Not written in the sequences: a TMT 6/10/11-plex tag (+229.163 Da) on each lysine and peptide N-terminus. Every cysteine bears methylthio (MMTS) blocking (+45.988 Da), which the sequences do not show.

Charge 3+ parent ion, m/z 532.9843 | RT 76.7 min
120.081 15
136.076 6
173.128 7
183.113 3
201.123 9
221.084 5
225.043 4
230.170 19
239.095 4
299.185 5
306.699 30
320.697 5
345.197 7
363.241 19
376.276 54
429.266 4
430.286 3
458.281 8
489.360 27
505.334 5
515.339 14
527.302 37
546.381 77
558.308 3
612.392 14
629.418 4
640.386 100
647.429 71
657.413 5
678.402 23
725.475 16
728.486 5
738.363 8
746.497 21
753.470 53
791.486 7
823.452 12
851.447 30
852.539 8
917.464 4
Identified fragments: int. VT-CO = 173.13, int. VT-H2O = 183.11, int. VT = 201.12, tag ion = 230.17, b1 = 345.20, y1 = 376.28, b2 = 458.28, y2 = 489.36, y3 = 546.38, y4-H2O = 629.42, b4-H3PO4 = 640.39, y4 = 647.43, y5-H2O = 728.49, b4 = 738.36, y5 = 746.50, b5-H3PO4 = 753.47, a5 = 823.45, b5 = 851.45, b6-H3PO4 = 852.54
Proposed sequence: DLS[+79.9663]LIVTGLK
Match confidence: secure
Mods: phosphorylation on S3; Theoretical neutral mass: 1595.9305 Da; Precursor error: +0.4 ppm; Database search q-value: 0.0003; Protein's organism: Mus musculus; Order not shown by the fragments: S3-L4

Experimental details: The sample material stems from Mus musculus. Sample details: strain: C57BL/6J; material: quadriceps muscle; extract: TiO2 phosphopeptide enrichment (acetyl-lysine flow-through); sex: male; mixed groups: young, aged, aged + Corylin, pooled reference. Protease: trypsin. Instrument used: Orbitrap Fusion Lumos.